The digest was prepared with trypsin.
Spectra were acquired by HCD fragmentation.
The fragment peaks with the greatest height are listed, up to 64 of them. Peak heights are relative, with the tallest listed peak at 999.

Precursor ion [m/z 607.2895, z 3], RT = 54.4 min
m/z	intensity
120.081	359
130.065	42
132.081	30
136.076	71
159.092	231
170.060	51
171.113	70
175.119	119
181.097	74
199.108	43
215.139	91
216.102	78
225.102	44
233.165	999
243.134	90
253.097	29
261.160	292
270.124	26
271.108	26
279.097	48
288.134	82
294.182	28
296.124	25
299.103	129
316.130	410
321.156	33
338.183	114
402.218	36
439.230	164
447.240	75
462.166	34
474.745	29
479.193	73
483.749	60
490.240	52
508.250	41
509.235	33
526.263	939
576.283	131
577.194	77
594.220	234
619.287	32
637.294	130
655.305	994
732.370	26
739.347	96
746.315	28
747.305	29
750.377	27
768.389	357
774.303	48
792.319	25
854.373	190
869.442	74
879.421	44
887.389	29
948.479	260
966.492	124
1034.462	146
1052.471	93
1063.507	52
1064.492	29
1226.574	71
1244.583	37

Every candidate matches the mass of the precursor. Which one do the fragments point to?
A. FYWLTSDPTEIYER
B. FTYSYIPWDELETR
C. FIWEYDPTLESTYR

C

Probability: 99%
Fragment ions: 120.081 (immonium F) | 136.076 (immonium Y) | 159.092 (immonium W) | 171.113 (internal PT-CO) | 175.119 (y1) | 181.097 (internal PT-H2O) | 199.108 (internal PT) | 215.139 (internal TL) | 233.165 (a2) | 243.134 (internal LE) | 261.160 (b2) | 279.097 (internal YD) | 288.134 (internal WE-CO) | 316.130 (internal WE) | 321.156 (y2-NH3) | 338.183 (y2) | 439.230 (y3) | 447.240 (b3) | 474.745 (y8-H2O++) | 479.193 (internal WEY) | 483.749 (y8++) | 508.250 (y4-H2O) | 509.235 (y4-NH3) | 526.263 (y4) | 576.283 (b4) | 594.220 (internal WEYD) | 637.294 (y5-H2O) | 655.305 (y5) | 739.347 (b5) | 750.377 (y6-H2O) | 768.389 (y6) | 854.373 (b6) | 869.442 (y7) | 948.479 (y8-H2O) | 966.492 (y8) | 1034.462 (b8-H2O) | 1052.471 (b8) | 1063.507 (y9-H2O) | 1064.492 (y9-NH3) | 1226.574 (y10-H2O) | 1244.583 (y10)